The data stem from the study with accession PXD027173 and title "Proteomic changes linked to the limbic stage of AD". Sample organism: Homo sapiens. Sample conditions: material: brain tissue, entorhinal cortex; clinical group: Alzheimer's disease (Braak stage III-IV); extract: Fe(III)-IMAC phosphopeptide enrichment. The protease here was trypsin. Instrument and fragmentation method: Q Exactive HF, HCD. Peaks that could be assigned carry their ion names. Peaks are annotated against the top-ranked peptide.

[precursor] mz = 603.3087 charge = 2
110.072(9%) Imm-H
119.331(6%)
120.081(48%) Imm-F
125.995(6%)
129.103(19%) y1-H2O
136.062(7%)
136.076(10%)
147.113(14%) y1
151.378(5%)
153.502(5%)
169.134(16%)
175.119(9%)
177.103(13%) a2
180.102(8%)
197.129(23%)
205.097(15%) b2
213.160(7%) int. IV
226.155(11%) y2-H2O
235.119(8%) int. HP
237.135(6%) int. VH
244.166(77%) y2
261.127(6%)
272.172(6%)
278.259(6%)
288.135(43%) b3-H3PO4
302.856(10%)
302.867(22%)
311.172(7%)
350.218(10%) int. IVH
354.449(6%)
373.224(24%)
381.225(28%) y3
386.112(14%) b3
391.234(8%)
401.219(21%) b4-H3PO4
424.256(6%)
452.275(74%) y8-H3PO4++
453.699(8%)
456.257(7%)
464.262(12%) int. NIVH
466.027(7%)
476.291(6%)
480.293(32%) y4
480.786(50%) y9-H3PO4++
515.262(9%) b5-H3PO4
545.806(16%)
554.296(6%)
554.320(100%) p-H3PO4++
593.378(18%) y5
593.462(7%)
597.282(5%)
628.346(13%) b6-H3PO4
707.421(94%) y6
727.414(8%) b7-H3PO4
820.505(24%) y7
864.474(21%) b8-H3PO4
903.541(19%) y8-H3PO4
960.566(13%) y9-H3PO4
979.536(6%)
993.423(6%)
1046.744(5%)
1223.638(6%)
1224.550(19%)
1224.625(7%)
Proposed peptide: FGT[Phospho]INIVHPK
ID confidence: secure
Mods: phosphorylation on T3
Precursor error: +1.9 ppm
Intensity explained: 73%
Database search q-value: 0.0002
Protein match: Phosphoserine aminotransferase (PSAT1, Q9Y617)
Residues: 118-127
Organism: Homo sapiens
Order not shown by the fragments: F1-G2